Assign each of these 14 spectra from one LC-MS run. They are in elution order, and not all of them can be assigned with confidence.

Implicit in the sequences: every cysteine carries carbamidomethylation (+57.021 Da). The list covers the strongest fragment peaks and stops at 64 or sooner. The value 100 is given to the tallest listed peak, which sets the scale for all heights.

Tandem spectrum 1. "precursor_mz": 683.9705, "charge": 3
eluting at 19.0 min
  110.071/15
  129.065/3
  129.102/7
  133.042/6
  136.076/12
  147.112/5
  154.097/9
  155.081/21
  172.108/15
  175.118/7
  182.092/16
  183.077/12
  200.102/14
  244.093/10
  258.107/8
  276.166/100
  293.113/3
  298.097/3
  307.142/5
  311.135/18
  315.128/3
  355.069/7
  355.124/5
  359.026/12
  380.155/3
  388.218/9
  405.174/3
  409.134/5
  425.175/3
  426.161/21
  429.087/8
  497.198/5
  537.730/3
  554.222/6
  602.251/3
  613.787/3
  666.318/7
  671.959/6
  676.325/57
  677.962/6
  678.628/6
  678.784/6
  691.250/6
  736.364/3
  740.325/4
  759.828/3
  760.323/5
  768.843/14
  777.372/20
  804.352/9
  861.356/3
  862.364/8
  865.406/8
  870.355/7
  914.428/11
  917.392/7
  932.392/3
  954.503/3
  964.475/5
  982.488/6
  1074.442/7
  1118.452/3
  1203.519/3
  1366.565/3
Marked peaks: y1 +R at 175.12 | y2 +T at 276.17 | y6 at 676.33 | y7 +T at 777.37 | y8 +H at 914.43 | y9(2+) +C at 537.73 | y10(2+) +E at 602.25 | y11 +Y at 1366.57 | y12(2+) +I at 740.33 | y13(2+) +G at 768.84 | y14(2+) +A at 804.35 | b2 +QA at 200.10 | y13-H2O(2+) at 759.83 | y13-NH3(2+) at 760.32 | y16-NH3(2+) at 917.39 | b2-H2O at 182.09 | b2-NH3 at 183.08 | b3-NH3 at 311.14 | b4-H2O at 425.18 | b4-NH3 at 426.16 | b5-NH3 at 497.20 | b6-NH3 at 554.22 | b7-H2O at 666.32 | b10-H2O at 1118.45 | b12-H2O(2+) at 678.78 | a2 at 172.11 | precursor-H2O(3+) at 677.96 | int AG at 129.07 | int QD at 244.09 | int YE at 293.11 | int CH at 298.10 | int AQD at 315.13 | immonium H at 110.07 | immonium C(cam) at 133.04 | immonium Y at 136.08
Candidate: QAQDAGIYECHTPSTDTR
Match confidence: almost certain, 99%
Lower-ranked matches: none
Formula: C83H128N26O33S
Share of listed intensity explained: 70%
Precursor neutral mass: 2048.890 Da

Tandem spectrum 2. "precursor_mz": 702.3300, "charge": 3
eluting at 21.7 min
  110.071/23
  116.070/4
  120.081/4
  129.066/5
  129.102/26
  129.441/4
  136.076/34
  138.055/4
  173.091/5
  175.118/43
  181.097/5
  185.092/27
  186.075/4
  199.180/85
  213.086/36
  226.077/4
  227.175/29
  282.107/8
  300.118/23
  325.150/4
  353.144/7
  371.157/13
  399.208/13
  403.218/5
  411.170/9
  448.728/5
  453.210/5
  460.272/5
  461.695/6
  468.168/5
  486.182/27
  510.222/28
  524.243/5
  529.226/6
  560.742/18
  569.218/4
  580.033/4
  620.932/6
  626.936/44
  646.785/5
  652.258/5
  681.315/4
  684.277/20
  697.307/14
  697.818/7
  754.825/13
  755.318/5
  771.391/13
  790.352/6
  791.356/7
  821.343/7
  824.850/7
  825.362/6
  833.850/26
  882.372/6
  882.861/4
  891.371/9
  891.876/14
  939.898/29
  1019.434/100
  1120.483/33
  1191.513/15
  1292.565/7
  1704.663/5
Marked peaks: y1 +R at 175.12 | y3 +YD at 453.21 | y4 +A at 524.24 | y5 +C at 684.28 | y6 +H at 821.34 | y6(2+) at 411.17 | y7(2+) +T at 461.70 | y8 +P at 1019.43 | y8(2+) at 510.22 | y9 +T at 1120.48 | y9(2+) at 560.74 | y10 +A at 1191.51 | y11 +T at 1292.57 | y11(2+) at 646.79 | y12(2+) +T at 697.31 | y13(2+) +D at 754.83 | y14(2+) +A at 790.35 | y15(2+) +S at 833.85 | y16(2+) +D at 891.37 | y17(2+) +P at 939.90 | y17(3+) at 626.94 | b2 +LI at 227.18 | b15(2+) at 791.36 | y15-H2O(2+) at 824.85 | y16-H2O(2+) at 882.37 | y16-NH3(2+) at 882.86 | a2 at 199.18 | int TA at 173.09 | int PD-CO at 185.09 | int PD at 213.09 | int PDS-H2O at 282.11 | int PDS at 300.12 | int PDSA at 371.16 | int PDSAD at 486.18 | immonium H at 110.07 | immonium Y at 136.08 | y16(2+) 13C at 891.88
Candidate: LIPDSADTTATPTHCAYDR
Match confidence: highly likely, 90%
Lower-ranked matches: none
Formula: C88H137N25O33S
Share of listed intensity explained: 83%
Precursor neutral mass: 2103.968 Da

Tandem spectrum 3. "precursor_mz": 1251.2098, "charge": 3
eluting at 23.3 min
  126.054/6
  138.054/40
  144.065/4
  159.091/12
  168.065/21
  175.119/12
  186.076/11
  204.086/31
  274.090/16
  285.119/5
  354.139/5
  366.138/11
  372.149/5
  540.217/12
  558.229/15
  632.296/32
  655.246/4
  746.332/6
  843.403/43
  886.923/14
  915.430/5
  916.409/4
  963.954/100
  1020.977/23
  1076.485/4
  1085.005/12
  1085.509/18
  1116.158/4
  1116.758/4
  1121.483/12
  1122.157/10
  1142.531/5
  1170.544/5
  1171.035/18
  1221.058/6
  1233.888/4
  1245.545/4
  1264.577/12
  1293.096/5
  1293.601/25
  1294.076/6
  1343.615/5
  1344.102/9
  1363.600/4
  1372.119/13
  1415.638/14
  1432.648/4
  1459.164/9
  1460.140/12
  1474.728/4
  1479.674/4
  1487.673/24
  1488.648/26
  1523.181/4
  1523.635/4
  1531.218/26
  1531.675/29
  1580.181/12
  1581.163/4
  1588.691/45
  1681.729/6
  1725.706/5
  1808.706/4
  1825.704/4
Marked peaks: y1 +R at 175.12 | y6 at 632.30 | y7 +N at 746.33 | y14 at 1432.65 | y16(2+) +PR at 843.40 | y17(2+) +S at 886.92 | y18(2+) +G at 915.43 | y19(2+) +P at 963.95 | y20(2+) +N at 1020.98 | y21(2+) +Q at 1085.01 | y23(2+) +GN at 1170.54 | y24(2+) +T at 1221.06 | y25(2+) +S at 1264.58 | y26(2+) +G at 1293.10 | y27(2+) +T at 1343.62 | y28(2+) +G at 1372.12 | y29(2+) +S at 1415.64 | y30(2+) +S at 1459.16 | y31(2+) +G at 1487.67 | y33(2+) +N[+0.9840]S at 1588.69 | y34(2+) +W at 1681.73 | b20 at 1825.70 | y21-NH3(2+) at 1076.49 | y28-NH3(2+) at 1363.60 | y33-NH3(2+) at 1580.18 | b4-H2O at 285.12 | b5-H2O at 372.15 | b6-H2O at 558.23 | b20-NH3 at 1808.71 | precursor-NH3(3+) at 1245.55 | immonium W at 159.09 | y21(2+) 13C at 1085.51
Candidate: GSTGSWN[+0.9840]SGSSGTGSTGNQNPGSPRPGSTGTWNPGSSER
Match confidence: almost certain, 99%
Lower-ranked matches: none
Formula: C150H227N51O63
Share of listed intensity explained: 56%
Precursor neutral mass: 3750.608 Da

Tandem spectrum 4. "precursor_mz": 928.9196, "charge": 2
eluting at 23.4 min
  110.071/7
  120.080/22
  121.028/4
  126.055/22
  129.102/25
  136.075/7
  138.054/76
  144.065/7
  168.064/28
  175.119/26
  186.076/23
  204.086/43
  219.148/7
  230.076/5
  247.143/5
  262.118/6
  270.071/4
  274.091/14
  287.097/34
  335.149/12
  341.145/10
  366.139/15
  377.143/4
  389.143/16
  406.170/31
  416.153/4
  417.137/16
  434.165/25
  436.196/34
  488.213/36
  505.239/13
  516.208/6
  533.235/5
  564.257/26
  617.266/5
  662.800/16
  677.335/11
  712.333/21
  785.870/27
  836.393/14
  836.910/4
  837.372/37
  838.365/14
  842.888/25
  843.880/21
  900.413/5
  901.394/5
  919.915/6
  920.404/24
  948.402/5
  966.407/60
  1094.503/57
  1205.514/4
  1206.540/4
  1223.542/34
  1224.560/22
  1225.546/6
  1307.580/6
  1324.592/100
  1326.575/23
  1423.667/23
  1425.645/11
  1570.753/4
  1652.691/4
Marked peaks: y1 +R at 175.12 | y2 +C at 335.15 | y3 +T at 436.20 | y4 +Q at 564.26 | y5 +L at 677.34 | y6 +C at 837.37 | y7 +E at 966.41 | y8 +K at 1094.50 | y9 +E at 1223.54 | y10 +T at 1324.59 | y10(2+) at 662.80 | y11 +V at 1423.67 | y11(2+) at 712.33 | y12(2+) +F at 785.87 | y13(2+) +N at 842.89 | y14(2+) +N[+0.9840] at 900.41 | b3 +GN[+0.9840]N at 287.10 | b4 +F at 434.17 | b5 +V at 533.24 | y7-H2O at 948.40 | y10-NH3 at 1307.58 | b3-NH3 at 270.07 | b4-H2O at 416.15 | b4-NH3 at 417.14 | b5-NH3 at 516.21 | a4 at 406.17 | a5 at 505.24 | precursor-H2O(2+) at 919.92 | precursor-NH3(2+) at 920.40 | int FV-CO at 219.15 | int N[+0.9840]N at 230.08 | int FV at 247.14 | int NF at 262.12 | int N[+0.9840]NF at 377.14 | immonium F at 120.08
Candidate: GN[+0.9840]NFVTEKECLQTCR
Match confidence: almost certain, 98%
Lower-ranked matches: none
Formula: C75H121N23O28S2
Share of listed intensity explained: 61%
Precursor neutral mass: 1855.825 Da

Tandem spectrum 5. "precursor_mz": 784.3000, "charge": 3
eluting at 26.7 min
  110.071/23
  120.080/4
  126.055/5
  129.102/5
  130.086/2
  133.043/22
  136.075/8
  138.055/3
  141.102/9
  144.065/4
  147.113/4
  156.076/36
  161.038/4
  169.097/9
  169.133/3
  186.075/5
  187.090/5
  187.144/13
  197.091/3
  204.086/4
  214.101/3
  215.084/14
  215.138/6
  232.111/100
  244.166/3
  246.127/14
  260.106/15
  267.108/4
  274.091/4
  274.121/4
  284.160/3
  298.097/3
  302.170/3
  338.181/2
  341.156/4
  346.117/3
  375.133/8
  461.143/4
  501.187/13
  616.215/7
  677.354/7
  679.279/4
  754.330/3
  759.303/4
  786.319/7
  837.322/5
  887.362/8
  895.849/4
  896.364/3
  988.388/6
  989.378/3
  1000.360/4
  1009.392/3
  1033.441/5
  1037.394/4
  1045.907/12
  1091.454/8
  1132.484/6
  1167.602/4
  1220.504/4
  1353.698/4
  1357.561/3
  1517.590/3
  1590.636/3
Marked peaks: y1 +H at 156.08 | y3 +GQ at 341.16 | y4 +C at 501.19 | y5 +D at 616.22 | y7 +GL at 786.32 | y8 +T at 887.36 | y10 +GF at 1091.45 | y11 +E at 1220.50 | y12 +H at 1357.56 | y12(2+) at 679.28 | y13 +C at 1517.59 | y13(2+) at 759.30 | y15(2+) +CI at 895.85 | y17(2+) +GQ at 988.39 | y18(2+) +D at 1045.91 | b2 +CV at 260.11 | b3 +D at 375.13 | y2-NH3 at 267.11 | y18-NH3(2+) at 1037.39 | a1 at 133.04 | a2 at 232.11 | int CI-CO at 246.13 | int CI at 274.12 | int CH at 298.10 | int GQC at 346.12 | int DGQC at 461.14 | immonium H at 110.07 | immonium F at 120.08
Candidate: CVDGQCICHEGFTGLDCGQH picked at isotope +1
Match confidence: highly likely, 85%
Lower-ranked matches: none
Formula: C93H140N30O34S4
Share of listed intensity explained: 66%
Precursor neutral mass: 2349.878 Da (M+1 peak)

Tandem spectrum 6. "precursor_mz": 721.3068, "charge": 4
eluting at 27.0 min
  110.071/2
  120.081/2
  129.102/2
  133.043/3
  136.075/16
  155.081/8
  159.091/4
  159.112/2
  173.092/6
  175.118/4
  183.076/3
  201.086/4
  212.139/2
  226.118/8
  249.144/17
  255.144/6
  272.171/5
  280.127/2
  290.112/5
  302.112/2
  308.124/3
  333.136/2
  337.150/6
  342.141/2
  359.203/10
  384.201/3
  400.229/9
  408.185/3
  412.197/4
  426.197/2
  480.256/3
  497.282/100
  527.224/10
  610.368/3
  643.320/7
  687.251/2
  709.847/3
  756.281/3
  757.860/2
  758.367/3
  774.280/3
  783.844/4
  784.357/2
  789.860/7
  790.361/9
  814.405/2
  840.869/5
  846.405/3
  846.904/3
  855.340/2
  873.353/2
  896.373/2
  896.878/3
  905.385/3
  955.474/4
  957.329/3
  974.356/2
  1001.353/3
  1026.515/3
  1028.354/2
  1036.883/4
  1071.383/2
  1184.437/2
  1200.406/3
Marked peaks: y1 +R at 175.12 | y2 +P at 272.17 | y4 +GA at 400.23 | y5 +P at 497.28 | y5(2+) at 249.14 | y6 +I at 610.37 | y9 +CNA at 955.47 | y10 +A at 1026.52 | y15(2+) at 783.84 | y16(2+) +N at 840.87 | y17(2+) +E at 905.39 | b2 +EA at 201.09 | b5 +PGA at 426.20 | b9 at 974.36 | y2-NH3 at 255.14 | y5-NH3 at 480.26 | y17-NH3(2+) at 896.88 | b2-H2O at 183.08 | b3-H2O at 280.13 | b4-H2O at 337.15 | b5-H2O at 408.19 | a2 at 173.09 | int PG at 155.08 | int APG at 226.12 | int WD at 302.11 | int PGAW at 412.20 | int PGAWD at 527.22 | int PGAWDC at 687.25 | immonium H at 110.07 | immonium C(cam) at 133.04 | immonium W at 159.09
Candidate: EAPGAWDCSVENGGCEHACNAIPGAPR
Match confidence: almost certain, 99%
Lower-ranked matches: none
Formula: C117H176N38O42S3
Share of listed intensity explained: 66%
Precursor neutral mass: 2881.198 Da

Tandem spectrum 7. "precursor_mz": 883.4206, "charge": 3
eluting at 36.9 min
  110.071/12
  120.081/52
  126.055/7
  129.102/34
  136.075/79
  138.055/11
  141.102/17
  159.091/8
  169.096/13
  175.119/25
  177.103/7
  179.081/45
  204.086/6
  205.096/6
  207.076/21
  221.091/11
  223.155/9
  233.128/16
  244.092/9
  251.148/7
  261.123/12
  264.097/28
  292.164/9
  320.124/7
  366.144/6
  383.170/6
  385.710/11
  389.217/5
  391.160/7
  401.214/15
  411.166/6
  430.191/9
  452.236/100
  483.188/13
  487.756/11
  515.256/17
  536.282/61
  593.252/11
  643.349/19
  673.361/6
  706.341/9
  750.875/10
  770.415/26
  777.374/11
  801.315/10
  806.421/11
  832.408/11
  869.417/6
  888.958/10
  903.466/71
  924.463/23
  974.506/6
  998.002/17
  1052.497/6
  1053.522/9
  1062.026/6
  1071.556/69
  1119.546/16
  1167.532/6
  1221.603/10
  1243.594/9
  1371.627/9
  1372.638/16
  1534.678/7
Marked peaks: y1 +R at 175.12 | y3 +PE at 401.21 | y4 +N at 515.26 | y5 +K at 643.35 | y6 +Y at 806.42 | y7 +P at 903.47 | y7(2+) at 452.24 | y8 +A at 974.51 | y8(2+) at 487.76 | y9 +P at 1071.56 | y9(2+) at 536.28 | y11 +GD at 1243.59 | y12 +E at 1372.64 | y13(2+) +K at 750.88 | y14(2+) +Y at 832.41 | y15(2+) +L at 888.96 | y16(2+) +A at 924.46 | y17(2+) +F at 998.00 | y18(2+) +Q at 1062.03 | y19(2+) +D at 1119.55 | y21(2+) +GF at 1221.60 | b1 +[+43.0058]-Y at 207.08 | b2 +G at 264.10 | b3 +F at 411.17 | b6 +DQF at 801.32 | y18-NH3(2+) at 1053.52 | a1 at 179.08 | a3 at 383.17 | int PA-CO at 141.10 | int PA at 169.10 | int GF-CO at 177.10 | int GF at 205.10 | int PY-CO at 233.13 | int DQ at 244.09 | int PY at 261.12 | int YK at 292.16 | int GFD at 320.12 | int PYK at 389.22 | int FDQ at 391.16 | int KEGD at 430.19 | immonium F at 120.08 | immonium Y at 136.08
Candidate: [+43.0058]-YGFDQFALYKEGDPAPYKNPER
Match confidence: almost certain, 99%
Lower-ranked matches: none
Formula: C122H170N30O37
Share of listed intensity explained: 80%
Precursor neutral mass: 2647.240 Da

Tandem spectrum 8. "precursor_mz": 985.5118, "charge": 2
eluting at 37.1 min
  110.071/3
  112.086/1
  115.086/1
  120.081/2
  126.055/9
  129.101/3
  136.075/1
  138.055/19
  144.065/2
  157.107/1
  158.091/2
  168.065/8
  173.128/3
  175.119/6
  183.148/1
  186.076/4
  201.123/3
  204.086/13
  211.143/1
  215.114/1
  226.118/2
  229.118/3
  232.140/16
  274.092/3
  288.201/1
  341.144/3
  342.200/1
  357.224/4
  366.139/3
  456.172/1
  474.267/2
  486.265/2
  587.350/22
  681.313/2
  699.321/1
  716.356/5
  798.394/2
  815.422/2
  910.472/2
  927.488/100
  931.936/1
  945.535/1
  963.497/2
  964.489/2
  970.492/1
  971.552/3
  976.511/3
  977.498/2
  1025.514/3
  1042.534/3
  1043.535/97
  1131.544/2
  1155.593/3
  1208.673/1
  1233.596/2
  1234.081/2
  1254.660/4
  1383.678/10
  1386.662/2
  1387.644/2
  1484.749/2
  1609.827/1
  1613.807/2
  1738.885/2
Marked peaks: y1 +R at 175.12 | y2 +G at 232.14 | y4 +LE at 474.27 | y5 +L at 587.35 | y8 +PQD at 927.49 | y10 +ID at 1155.59 | y11 +V at 1254.66 | y13 +TE at 1484.75 | y14 +E at 1613.81 | b2 +SI at 201.12 | b3 +R at 357.22 | b4 +E at 486.27 | b6 +TE at 716.36 | b7 +V at 815.42 | b9 +ID at 1043.54 | b12 +PQD at 1383.68 | b14 +LL at 1609.83 | b15 +E at 1738.89 | y1-H2O at 157.11 | y1-NH3 at 158.09 | y2-NH3 at 215.11 | b7-NH3 at 798.39 | b9-H2O at 1025.51 | a2 at 173.13 | precursor-H2O(2+) at 976.51 | int PQ at 226.12 | int EV at 229.12 | int DPQ at 341.14 | int EVI at 342.20 | int DPQD at 456.17 | immonium R-NH3 at 112.09
Candidate: SIRETEVIDPQDLLEGR
Match confidence: almost certain, 99%
Lower-ranked matches: none
Formula: C83H140N24O31
Share of listed intensity explained: 75%
Precursor neutral mass: 1969.009 Da

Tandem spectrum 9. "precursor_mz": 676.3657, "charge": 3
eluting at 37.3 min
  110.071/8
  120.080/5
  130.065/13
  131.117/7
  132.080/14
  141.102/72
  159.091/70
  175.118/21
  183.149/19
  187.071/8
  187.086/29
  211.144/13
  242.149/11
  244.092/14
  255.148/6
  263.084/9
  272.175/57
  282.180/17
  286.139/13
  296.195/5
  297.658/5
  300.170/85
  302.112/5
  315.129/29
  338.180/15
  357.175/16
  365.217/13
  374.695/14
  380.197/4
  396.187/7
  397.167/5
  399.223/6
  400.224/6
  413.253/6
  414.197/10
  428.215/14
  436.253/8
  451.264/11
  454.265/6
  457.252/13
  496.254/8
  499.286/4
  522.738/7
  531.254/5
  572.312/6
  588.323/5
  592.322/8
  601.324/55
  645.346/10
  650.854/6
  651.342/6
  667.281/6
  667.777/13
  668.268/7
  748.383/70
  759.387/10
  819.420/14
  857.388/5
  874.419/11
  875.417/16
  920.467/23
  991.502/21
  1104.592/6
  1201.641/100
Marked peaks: y1 +R at 175.12 | y4 +GPQ at 457.25 | y5(2+) +H at 297.66 | y7 +PG at 748.38 | y7(2+) at 374.70 | y8 +A at 819.42 | y9 +T at 920.47 | y10 +A at 991.50 | y10(2+) at 496.25 | y11 +L at 1104.59 | y12 +P at 1201.64 | y12(2+) at 601.32 | y13(2+) +V at 650.85 | b2 +LW at 300.17 | b3 +L at 413.25 | y12-H2O(2+) at 592.32 | a2 at 272.18 | int PL-CO at 183.15 | int DA at 187.07 | int PL at 211.14 | int LQ at 242.15 | int QD at 244.09 | int PLA at 282.18 | int DAV at 286.14 | int QDA at 315.13 | int LQD at 357.18 | int QDAV at 414.20 | int LQDA at 428.22 | int PLATA at 454.27 | immonium H at 110.07 | immonium W at 159.09
Candidate: LWLQDAVPLATAPGHGPQR
Match confidence: almost certain, 99%
Lower-ranked matches: none
Formula: C92H143N27O25
Share of listed intensity explained: 68%
Precursor neutral mass: 2026.075 Da

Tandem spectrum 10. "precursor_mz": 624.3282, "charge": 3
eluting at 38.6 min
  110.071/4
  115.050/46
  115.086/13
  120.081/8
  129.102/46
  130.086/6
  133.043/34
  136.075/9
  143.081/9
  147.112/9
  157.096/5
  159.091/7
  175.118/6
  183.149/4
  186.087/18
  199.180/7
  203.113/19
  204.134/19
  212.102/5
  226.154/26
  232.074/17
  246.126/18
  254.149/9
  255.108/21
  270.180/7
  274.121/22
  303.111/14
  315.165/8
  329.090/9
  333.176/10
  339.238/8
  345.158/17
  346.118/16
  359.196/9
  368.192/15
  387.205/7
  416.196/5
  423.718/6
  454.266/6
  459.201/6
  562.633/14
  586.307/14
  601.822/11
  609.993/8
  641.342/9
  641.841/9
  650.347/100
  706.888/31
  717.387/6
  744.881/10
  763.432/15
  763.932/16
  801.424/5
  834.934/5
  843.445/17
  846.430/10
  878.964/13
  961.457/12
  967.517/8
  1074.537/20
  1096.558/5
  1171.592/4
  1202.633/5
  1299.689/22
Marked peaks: y1 +K at 147.11 | y2 +G at 204.13 | y3 +E at 333.18 | y6 +LRD at 717.39 | y6(2+) at 359.20 | y7 +E at 846.43 | y7(2+) at 423.72 | y8 +D at 961.46 | y9 +L at 1074.54 | y10 +K at 1202.63 | y10(2+) at 601.82 | y11 +P at 1299.69 | y11(2+) at 650.35 | y12(2+) +L at 706.89 | y13(2+) +L at 763.43 | y14(2+) +C at 843.45 | y14(3+) at 562.63 | y15(2+) +A at 878.96 | b1 +[+43.0058]-A at 115.05 | b2 +A at 186.09 | b3 +C at 346.12 | b4 +L at 459.20 | y1-H2O at 129.10 | y1-NH3 at 130.09 | y3-H2O at 315.17 | y11-H2O(2+) at 641.34 | y14-NH3(2+) at 834.93 | int PK at 226.15 | int AC at 232.07 | int CL-CO at 246.13 | int CL at 274.12 | int LPK at 339.24 | int ACL at 345.16 | int CLL at 387.21 | int PKLD at 454.27 | immonium C(cam) at 133.04 | y11-H2O(2+) 13C at 641.84 | y13(2+) 13C at 763.93
Candidate: [+43.0058]-AACLLPKLDELRDEGK
Match confidence: almost certain, 99%
Lower-ranked matches: none
Formula: C79H135N23O27S
Share of listed intensity explained: 74%
Precursor neutral mass: 1869.963 Da

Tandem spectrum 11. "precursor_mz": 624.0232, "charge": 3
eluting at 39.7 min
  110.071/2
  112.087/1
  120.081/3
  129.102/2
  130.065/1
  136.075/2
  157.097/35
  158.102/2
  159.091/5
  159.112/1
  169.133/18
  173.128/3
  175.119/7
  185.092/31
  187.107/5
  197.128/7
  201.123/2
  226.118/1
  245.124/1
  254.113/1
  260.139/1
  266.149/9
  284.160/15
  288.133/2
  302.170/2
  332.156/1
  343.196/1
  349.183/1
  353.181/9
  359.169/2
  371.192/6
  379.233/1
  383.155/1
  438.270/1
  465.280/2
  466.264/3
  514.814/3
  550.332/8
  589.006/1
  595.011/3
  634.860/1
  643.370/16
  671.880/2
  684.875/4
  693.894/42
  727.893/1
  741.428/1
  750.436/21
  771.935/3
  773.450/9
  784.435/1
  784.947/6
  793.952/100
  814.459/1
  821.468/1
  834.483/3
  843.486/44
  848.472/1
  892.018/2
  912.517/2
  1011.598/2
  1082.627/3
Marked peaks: y1 +R at 175.12 | y3 +SS at 349.18 | y7 at 773.45 | y8(2+) +R at 465.28 | y9(2+) +V at 514.81 | y10(2+) +A at 550.33 | y11(2+) +W at 643.37 | y12(2+) +T at 693.89 | y13(2+) +I at 750.44 | y14(2+) +S at 793.95 | y15(2+) +V at 843.49 | y16(2+) +P at 892.02 | y16(3+) at 595.01 | b2 +SP at 185.09 | b3 +V at 284.16 | b4 +S at 371.19 | b16(2+) at 848.47 | y2-NH3 at 245.12 | y3-NH3 at 332.16 | y8-NH3 at 912.52 | y9-NH3 at 1011.60 | y10-NH3 at 1082.63 | y11-NH3(2+) at 634.86 | y13-H2O(2+) at 741.43 | y14-H2O(2+) at 784.95 | y15-H2O(2+) at 834.48 | b3-H2O at 266.15 | b4-H2O at 353.18 | b5-H2O at 466.26 | a2 at 157.10 | a4 at 343.20 | int VS-CO at 159.11 | int PV-CO at 169.13 | int SI-CO at 173.13 | int VS at 187.11 | int PV at 197.13 | int SI at 201.12 | int TW-CO at 260.14 | int TW at 288.13 | int SIT at 302.17 | int TWA at 359.17 | immonium R-NH3 at 112.09 | immonium W at 159.09 | a2 13C at 158.10
Candidate: SPVSITWAVRPLTLSSR
Match confidence: almost certain, 99%
Lower-ranked matches: none
Formula: C84H140N24O24
Share of listed intensity explained: 93%
Precursor neutral mass: 1869.048 Da

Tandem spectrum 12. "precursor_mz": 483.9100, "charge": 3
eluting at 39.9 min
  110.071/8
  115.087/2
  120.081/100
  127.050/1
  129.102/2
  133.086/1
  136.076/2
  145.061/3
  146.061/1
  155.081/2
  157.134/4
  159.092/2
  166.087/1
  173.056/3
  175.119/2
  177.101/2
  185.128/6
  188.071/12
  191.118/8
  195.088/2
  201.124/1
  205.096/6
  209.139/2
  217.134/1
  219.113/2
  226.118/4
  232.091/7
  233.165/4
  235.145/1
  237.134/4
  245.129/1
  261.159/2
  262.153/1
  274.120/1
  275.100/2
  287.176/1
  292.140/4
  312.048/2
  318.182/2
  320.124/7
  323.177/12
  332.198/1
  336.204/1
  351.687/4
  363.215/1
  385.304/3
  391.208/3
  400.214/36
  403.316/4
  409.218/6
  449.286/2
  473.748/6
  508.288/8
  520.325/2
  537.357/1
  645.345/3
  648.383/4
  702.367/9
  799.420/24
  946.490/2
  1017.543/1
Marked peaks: y1 +R at 175.12 | y2 +S at 262.15 | y3 +F at 409.22 | y4 +V at 508.29 | y5 +H at 645.35 | y5(2+) at 323.18 | y6 +G at 702.37 | y6(2+) at 351.69 | y7 +P at 799.42 | y7(2+) at 400.21 | y8 +F at 946.49 | y8(2+) at 473.75 | b2 +DG at 173.06 | b3 +F at 320.12 | y3-H2O at 391.21 | a2 at 145.06 | int PG at 155.08 | int LA-CO at 157.13 | int GF-CO at 177.10 | int LA at 185.13 | int AF-CO at 191.12 | int GH at 195.09 | int GF at 205.10 | int HV-CO at 209.14 | int FP-CO at 217.13 | int AF at 219.11 | int FL-CO at 233.17 | int HV at 237.13 | int FP at 245.13 | int FL at 261.16 | int PGH at 292.14 | int GFL at 318.18 | int FLA at 332.20 | immonium H at 110.07 | immonium F at 120.08
Candidate: DGFLAFPGHVFSR
Match confidence: highly likely, 90%
Lower-ranked matches: none
Formula: C69H96N18O17
Share of listed intensity explained: 82%
Precursor neutral mass: 1448.708 Da

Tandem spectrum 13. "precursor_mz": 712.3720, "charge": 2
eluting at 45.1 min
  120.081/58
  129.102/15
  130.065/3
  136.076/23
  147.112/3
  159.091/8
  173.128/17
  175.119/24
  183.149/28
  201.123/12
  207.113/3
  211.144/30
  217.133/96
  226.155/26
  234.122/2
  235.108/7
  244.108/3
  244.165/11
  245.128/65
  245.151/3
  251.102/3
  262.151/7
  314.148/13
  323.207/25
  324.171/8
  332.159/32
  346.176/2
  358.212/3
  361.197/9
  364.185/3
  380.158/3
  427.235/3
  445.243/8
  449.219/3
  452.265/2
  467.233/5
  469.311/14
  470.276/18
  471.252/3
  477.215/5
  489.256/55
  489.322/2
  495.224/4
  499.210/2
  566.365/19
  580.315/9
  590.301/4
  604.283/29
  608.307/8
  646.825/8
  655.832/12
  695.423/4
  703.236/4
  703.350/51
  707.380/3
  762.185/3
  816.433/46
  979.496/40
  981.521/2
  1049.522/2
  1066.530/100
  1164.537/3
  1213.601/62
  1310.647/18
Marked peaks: y1 +R at 175.12 | y2 +W at 361.20 | y3 +Q at 489.26 | y4 +D at 604.28 | y5 +V at 703.35 | y6 +L at 816.43 | y7 +Y at 979.50 | y8 +S at 1066.53 | y9 +F at 1213.60 | y10 +P at 1310.65 | y10(2+) at 655.83 | b2 +IP at 211.14 | b3 +F at 358.21 | b4 +S at 445.24 | b5 +Y at 608.31 | y10-H2O(2+) at 646.83 | b4-H2O at 427.24 | b5-H2O at 590.30 | a2 at 183.15 | a5 at 580.32 | int FS-CO at 207.11 | int PF-CO at 217.13 | int FS at 235.11 | int PF at 245.13 | int SY at 251.10 | int PFS-H2O at 314.15 | int PFS at 332.16 | int SYL-H2O at 346.18 | int SYL at 364.19 | int PFSY at 495.22 | immonium F at 120.08 | immonium Y at 136.08 | immonium W at 159.09
Candidate: IPFSYLVDQWR
Match confidence: almost certain, 99%
Lower-ranked matches: none
Formula: C69H98N16O17
Share of listed intensity explained: 79%
Precursor neutral mass: 1422.729 Da

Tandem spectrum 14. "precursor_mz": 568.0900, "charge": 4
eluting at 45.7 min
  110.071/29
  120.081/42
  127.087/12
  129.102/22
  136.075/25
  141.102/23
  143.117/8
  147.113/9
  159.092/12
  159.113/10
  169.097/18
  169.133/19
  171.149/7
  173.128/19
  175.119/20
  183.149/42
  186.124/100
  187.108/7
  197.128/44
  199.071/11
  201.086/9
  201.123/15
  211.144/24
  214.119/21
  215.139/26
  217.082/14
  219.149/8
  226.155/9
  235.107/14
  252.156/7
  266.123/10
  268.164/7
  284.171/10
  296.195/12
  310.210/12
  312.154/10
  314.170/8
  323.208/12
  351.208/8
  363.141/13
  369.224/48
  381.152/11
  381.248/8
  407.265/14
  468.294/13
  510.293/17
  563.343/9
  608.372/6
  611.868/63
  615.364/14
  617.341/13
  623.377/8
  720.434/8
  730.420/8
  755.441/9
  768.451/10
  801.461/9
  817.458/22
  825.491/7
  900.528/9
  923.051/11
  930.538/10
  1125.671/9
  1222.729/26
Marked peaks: y1 +R at 175.12 | y3 +PP at 369.22 | y4 +V at 468.29 | y5 +F at 615.36 | y7 +SV at 801.46 | y8 +V at 900.53 | y10 +PK at 1125.67 | y10(2+) at 563.34 | y11 +P at 1222.73 | y11(2+) at 611.87 | y14(2+) +AEL at 768.45 | y17(2+) +PVI at 923.05 | b3 +N[+0.9840]VP at 312.15 | a2 at 187.11 | int VPL at 310.21 | int IAE at 314.17 | int PPK at 323.21 | int PVIA at 381.25 | int VPLP at 407.27 | int PVIAE at 510.29 | int PPKVSV at 608.37 | int PVIAEL at 623.38 | immonium F at 120.08
Candidate: N[+0.9840]VPLPVIAELPPKVSVFVPPR
Match confidence: more likely than not, 70%
Lower-ranked matches: NVPLPVIAELPPKVSVFVPPR picked at isotope +1, less likely, 30%
A deamidated peptide is hard to tell from a heavier isotope of the unmodified one.
Precursor neutral mass: 2268.331 Da

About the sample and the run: This one is from Homo sapiens. Fragmentation: HCD.